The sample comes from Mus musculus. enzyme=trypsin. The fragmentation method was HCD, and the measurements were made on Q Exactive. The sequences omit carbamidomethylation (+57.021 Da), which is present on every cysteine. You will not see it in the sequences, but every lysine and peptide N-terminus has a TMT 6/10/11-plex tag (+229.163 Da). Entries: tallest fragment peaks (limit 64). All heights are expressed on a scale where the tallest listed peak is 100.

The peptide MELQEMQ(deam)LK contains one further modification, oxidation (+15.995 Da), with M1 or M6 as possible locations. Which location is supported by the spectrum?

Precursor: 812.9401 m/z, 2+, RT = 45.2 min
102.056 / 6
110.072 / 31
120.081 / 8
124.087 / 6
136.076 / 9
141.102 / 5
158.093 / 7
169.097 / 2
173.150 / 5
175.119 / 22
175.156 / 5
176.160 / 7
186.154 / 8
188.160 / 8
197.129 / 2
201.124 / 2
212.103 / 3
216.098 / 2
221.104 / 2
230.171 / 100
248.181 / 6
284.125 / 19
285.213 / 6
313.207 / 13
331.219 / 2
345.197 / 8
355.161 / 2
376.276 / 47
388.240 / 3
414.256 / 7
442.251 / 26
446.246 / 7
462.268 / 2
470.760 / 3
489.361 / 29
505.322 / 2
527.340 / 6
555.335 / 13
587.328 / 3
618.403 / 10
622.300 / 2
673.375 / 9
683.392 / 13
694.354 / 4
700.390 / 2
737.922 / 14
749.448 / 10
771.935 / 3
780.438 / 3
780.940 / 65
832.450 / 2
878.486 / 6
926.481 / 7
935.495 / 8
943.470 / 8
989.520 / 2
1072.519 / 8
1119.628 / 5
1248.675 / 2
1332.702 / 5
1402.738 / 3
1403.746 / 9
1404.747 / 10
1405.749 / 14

The ions y4 at 749.448, y5 at 878.486 and y7 at 1119.628 fit M1 and not M6. M(ox)ELQEMQ(deam)LK, modified at M1.

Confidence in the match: confident
Peak assignments: 230.17 cleaved tag, 780.94 parent-CH4SO 2+, 376.28 y1, 489.36 y2, 442.25 b2-CH4SO, 683.39 b4-CH4SO, 555.34 b3-CH4SO, 618.40 y3, 749.45 y4, 1072.52 b7-CH4SO, 878.49 y5, 102.06 immonium E, 1119.63 y7, 989.52 y6-NH3, 1248.68 y8